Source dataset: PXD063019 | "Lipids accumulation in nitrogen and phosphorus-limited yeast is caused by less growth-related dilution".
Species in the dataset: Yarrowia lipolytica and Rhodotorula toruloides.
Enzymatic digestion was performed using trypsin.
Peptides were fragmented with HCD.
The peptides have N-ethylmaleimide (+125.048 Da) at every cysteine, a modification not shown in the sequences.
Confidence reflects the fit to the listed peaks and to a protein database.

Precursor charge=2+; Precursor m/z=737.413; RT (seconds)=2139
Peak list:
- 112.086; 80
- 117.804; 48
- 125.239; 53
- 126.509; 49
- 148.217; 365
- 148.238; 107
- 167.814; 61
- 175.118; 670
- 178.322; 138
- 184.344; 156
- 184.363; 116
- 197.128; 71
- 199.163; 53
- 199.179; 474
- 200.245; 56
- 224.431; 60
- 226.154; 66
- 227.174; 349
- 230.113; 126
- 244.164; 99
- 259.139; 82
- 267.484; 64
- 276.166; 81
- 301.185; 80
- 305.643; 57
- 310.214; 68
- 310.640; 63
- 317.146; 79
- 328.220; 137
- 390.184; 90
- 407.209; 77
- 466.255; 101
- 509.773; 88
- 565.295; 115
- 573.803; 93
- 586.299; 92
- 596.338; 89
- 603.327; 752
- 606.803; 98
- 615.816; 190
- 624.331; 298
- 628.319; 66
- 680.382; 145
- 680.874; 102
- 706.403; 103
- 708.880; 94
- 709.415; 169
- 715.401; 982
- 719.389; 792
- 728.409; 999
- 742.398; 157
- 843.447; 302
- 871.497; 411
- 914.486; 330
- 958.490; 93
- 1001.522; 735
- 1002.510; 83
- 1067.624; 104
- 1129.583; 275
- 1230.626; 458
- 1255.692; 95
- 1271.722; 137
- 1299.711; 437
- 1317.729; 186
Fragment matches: 175.118: y1, 276.166: y2, 407.209: y3, 603.327: y5, 466.255: y8^2, 509.773: y9^2, 573.803: y10^2, 624.331: y11^2, 680.874: y12^2, 227.174: b2, 328.220: b3, 715.401: b7, 871.497: b8, 1067.624: b10, 1299.711: b12, 259.139: y2-NH3, 390.184: y3-NH3, 586.299: y5-NH3, 742.398: y6-NH3, 843.447: y7-NH3, 914.486: y8-NH3, 1001.522: y9-NH3, 1129.583: y10-NH3, 565.295: y10-NH3^2, 1230.626: y11-NH3, 615.816: y11-NH3^2, 310.214: b3-H2O, 596.338: b6-H2O, 199.179: a2, 728.409: prec-H2O^2, 197.128: int(PV), 230.113: int(TQ), 317.146: int(TQS), 112.086: Imm-R-NH3
Leading candidate: LLTQSATRPVMTR (prob. 0.99)
Elemental formula: C62H112N20O19S; Share of listed intensity explained: 72%; Cleavages seen: 10 of 12; Precursor neutral mass: 1472.811 Da; Stretches of unproven order: A6-T7, P9-V10